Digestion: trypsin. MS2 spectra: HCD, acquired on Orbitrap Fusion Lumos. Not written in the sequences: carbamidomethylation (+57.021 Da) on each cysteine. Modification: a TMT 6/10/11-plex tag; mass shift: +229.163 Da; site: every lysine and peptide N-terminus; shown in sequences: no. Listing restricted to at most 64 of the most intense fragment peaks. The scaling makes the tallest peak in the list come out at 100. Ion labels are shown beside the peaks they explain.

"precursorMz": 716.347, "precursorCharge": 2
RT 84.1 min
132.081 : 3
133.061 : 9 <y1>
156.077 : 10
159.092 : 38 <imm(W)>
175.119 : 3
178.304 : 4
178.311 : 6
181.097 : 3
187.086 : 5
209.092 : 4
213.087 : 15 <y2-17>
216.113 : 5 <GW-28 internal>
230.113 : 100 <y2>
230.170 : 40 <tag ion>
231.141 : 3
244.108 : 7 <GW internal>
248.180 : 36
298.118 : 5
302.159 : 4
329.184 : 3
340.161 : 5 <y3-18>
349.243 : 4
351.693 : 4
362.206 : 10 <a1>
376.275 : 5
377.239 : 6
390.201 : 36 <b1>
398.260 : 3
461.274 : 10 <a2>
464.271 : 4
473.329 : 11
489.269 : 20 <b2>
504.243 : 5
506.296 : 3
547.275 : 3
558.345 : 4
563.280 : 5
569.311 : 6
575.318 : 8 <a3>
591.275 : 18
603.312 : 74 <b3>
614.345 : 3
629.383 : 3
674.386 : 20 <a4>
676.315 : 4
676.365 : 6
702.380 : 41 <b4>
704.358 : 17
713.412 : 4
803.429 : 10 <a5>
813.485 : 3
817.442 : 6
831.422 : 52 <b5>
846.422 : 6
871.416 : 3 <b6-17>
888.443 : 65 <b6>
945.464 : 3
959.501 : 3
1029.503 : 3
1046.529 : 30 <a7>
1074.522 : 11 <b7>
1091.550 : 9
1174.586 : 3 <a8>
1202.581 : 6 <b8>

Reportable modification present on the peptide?
Nope.

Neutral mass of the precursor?
1430.679 Da, calculated as (m/z − 1.00728) × 2.

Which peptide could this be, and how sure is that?
1) CVNVEGWQPN, 0.99